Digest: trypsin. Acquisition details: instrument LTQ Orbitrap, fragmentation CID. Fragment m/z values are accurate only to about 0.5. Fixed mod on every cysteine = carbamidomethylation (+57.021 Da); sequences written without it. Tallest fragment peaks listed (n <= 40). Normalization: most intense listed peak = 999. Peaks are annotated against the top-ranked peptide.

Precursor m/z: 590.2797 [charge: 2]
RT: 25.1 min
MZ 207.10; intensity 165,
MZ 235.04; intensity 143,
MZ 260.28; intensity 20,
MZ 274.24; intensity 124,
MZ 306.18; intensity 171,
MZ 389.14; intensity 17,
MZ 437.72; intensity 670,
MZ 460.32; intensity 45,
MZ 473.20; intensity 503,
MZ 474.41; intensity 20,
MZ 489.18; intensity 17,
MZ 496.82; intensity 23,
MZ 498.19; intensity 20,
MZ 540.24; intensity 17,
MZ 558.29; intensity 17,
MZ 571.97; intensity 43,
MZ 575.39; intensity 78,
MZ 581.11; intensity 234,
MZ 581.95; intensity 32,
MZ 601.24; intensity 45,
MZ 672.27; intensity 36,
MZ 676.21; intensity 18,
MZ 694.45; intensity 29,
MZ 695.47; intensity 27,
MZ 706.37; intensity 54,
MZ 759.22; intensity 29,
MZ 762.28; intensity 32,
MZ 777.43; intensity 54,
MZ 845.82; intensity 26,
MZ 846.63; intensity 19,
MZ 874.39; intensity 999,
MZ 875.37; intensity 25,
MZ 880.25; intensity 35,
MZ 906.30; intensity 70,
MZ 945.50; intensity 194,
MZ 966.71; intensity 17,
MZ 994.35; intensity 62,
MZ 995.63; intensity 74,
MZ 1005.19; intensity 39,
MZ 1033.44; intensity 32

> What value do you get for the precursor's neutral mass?
Computed: 1178.545 Da. Method: (m/z − 1.00728) × 2.

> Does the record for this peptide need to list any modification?
No, there is none to report.

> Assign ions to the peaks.
207.10 a2; 235.04 b2; 274.24 y2; 306.18 b3; 437.72 y8^2+; 460.32 y4; 473.20 y9^2+; 558.29 y5-NH3; 575.39 y5; 581.11 parent-H2O^2+; 706.37 y6; 777.43 y7; 874.39 y8; 875.37 y8 M+1; 906.30 b9; 945.50 y9

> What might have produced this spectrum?
SFAPAMDADVR
Estimated probability: 0.99
Close rivals: n/a

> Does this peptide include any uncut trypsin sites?
None.

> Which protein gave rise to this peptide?
Glycerol kinase (glpK_1, A0A1F2PKB5, Acetobacterium wieringae), residues 465 to 475; number of other genes with the same peptide: 1.

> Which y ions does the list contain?
y2, y4, y5, y6, y7, y8 and y9.